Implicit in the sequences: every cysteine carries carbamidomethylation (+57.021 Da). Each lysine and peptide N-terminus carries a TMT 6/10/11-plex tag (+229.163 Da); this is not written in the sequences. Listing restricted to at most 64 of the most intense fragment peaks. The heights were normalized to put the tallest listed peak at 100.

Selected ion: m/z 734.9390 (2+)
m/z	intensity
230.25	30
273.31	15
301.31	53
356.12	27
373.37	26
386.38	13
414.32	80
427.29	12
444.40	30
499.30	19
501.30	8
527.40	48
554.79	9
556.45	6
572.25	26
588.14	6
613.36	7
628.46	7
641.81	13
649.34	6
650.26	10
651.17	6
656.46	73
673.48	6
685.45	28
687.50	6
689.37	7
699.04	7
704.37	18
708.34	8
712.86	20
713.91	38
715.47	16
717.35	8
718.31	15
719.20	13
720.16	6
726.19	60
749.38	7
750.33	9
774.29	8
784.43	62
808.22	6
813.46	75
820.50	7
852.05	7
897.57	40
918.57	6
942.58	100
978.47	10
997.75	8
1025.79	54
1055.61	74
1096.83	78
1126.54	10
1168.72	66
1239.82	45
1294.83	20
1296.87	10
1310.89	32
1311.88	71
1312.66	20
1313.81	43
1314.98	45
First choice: ALIEQLQAPTR
Match confidence: 99%
Matched intensity: 63%
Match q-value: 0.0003
Residues whose order the peaks leave open: P9-T10
Fragment assignments: 273.31 (a1), 301.31 (b1), 373.37 (y3), 386.38 (a2), 414.32 (b2), 427.29 (y4-NH3), 444.40 (y4), 499.30 (a3), 527.40 (b3), 572.25 (y5), 628.46 (a4), 656.46 (b4), 685.45 (y6), 726.19 (parent-H2O++), 784.43 (b5), 813.46 (y7), 897.57 (b6), 942.58 (y8), 997.75 (a7), 1025.79 (b7), 1055.61 (y9), 1096.83 (b8), 1168.72 (y10), 1294.83 (b10)

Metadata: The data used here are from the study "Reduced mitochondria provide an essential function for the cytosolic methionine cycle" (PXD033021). Sample organism: Paratrimastix pyriformis. Recorded for this sample: material: cells; tmt channels: differential centrifugation subcellular fractions (LOPIT). The protease here was trypsin. Run on Orbitrap Fusion, fragmented with CID. Expect fragment mass errors of up to 0.5 m/z.